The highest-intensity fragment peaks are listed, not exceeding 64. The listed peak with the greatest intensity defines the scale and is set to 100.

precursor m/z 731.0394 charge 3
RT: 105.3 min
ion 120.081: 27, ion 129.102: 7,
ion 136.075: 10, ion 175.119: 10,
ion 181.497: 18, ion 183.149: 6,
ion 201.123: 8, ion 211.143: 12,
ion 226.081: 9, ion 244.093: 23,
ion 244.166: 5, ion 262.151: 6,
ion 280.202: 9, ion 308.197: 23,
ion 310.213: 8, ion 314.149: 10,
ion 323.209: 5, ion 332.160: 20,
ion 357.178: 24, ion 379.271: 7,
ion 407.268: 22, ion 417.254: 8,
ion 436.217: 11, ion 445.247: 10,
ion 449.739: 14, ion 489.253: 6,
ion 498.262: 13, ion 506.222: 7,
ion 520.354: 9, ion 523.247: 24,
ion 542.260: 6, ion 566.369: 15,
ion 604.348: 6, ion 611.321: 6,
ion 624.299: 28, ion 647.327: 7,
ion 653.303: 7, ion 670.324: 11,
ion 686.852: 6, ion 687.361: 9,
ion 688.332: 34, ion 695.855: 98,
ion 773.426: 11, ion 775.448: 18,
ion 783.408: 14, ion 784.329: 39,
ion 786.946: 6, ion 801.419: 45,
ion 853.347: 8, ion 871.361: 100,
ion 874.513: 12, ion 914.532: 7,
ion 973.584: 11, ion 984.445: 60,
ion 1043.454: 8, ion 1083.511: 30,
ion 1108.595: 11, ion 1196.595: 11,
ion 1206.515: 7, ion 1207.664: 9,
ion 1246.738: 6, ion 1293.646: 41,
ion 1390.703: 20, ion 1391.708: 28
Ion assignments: 175.12 [y(1)], 262.15 [y(2)], 436.22 [y(4)], 523.25 [y(5)], 624.30 [y(6)], 784.33 [y(7)], 871.36 [y(8)], 984.45 [y(9)], 1083.51 [y(10)], 542.26 [y(10)^2], 1196.60 [y(11)], 1293.65 [y(12)], 647.33 [y(12)^2], 1390.70 [y(13)], 695.86 [y(13)^2], 244.09 [b(2)], 357.18 [b(3)], 688.33 [b(6)], 801.42 [b(7)], 1108.60 [b(10)], 1207.66 [b(11)], 332.16 [y(3)-NH3], 506.22 [y(5)-NH3], 853.35 [y(8)-H2O], 686.85 [y(13)-H2O^2], 226.08 [b(2)-H2O], 670.32 [b(6)-H2O], 783.41 [b(7)-H2O], 773.43 [a(7)], 183.15 [internal IP-CO], 201.12 [internal LS], 211.14 [internal IP], 308.20 [internal LPP], 310.21 [internal PLV], 407.27 [internal PPLV], 445.25 [internal IPSF], 520.35 [internal PPLVL], 120.08 [F immonium], 1391.71 [y(13) isotope]
Peptide: QDIPSFLPPLVLSC(+57.02)TSSSSR (prob. 0.99)
Modifications: carbamidomethylation on C14 | Bonds covered: 15 of 19 | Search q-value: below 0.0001 | Protein's organism: Toxoplasma gondii | Order not fixed by the main ion series: Q1-D2, P4-F6

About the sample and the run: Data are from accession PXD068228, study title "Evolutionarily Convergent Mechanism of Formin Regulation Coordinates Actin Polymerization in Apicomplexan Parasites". Taxon: Toxoplasma gondii ME49. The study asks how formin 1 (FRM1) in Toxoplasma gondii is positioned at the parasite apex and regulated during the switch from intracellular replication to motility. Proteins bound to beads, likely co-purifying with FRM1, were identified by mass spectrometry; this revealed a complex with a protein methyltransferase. Conditions of this sample: strain: ME49; extract: in-gel tryptic digest. The proteins were cleaved with trypsin. MS instrument: Orbitrap Eclipse.